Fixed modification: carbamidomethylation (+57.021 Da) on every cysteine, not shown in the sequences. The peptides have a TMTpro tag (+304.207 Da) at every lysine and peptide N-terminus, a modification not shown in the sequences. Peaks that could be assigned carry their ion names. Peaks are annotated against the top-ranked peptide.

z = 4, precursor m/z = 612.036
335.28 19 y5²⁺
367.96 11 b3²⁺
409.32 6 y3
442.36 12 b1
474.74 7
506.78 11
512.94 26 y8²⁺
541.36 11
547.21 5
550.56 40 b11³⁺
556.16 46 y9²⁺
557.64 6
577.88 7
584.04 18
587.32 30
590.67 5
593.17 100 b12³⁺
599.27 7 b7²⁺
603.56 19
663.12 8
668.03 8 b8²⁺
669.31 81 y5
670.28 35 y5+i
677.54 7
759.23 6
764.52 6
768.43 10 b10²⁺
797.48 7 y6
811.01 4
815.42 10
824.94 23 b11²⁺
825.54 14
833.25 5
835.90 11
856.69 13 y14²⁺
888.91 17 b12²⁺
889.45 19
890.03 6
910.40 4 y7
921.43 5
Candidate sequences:
1. HYECSTDHSNLQPYFSR - very strong
PTMs: only the fixed ones | Bond coverage: 9 of 16 | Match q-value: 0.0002 | Residues the ladder does not order: Y2-E3, C4-D7, P13-Y14, F15-R17

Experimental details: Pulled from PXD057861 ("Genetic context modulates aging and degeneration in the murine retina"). The biological source of the sample is Mus musculus. Conditions of this sample: material: retina; mixed conditions: nine mouse strains at 4, 12 and 18 months, both sexes, plus pooled carrier channel. The protease here was trypsin. Fragment spectra were generated by CID and measured on Orbitrap Eclipse. Fragment masses are of low resolution, good to about 0.5 m/z.